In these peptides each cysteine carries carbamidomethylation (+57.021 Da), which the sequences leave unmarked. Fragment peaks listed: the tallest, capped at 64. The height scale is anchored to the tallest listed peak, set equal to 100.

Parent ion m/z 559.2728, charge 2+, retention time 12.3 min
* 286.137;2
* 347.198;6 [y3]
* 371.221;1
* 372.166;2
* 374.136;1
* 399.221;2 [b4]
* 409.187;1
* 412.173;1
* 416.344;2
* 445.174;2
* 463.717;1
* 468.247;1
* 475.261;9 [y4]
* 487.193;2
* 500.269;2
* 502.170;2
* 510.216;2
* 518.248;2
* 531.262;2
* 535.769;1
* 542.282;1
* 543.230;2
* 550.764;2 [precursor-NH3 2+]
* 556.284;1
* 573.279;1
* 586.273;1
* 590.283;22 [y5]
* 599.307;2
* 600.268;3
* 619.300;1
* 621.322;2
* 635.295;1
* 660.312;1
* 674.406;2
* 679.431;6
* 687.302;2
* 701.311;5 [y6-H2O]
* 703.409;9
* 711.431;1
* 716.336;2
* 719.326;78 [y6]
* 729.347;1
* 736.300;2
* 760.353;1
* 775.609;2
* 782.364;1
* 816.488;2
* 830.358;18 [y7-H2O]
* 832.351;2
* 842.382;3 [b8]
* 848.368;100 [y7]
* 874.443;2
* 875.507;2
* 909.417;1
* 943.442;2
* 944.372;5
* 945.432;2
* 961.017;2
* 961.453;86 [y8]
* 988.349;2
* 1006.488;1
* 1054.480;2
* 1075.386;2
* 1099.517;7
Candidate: GVLEEDQATR
Match probability: 99%
Could also be: none
Formula: C45H76N14O19
Monoisotopic mass: 1116.5411 Da
Precursor mass error: -9.0 ppm
Intensity explained: 76%
Bonds covered: 7 of 9
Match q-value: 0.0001
Taxon: Periconia digitata
Observed mass: 1116.531 Da
Stretches of unproven order: G1-V2, T9-R10

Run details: organism=Periconia digitata. Sample conditions: strain: Y3 (CNCM I-4278); material: mycelium. The protein sample was treated with trypsin for digestion. The experiment used timsTOF Pro as its mass spectrometer.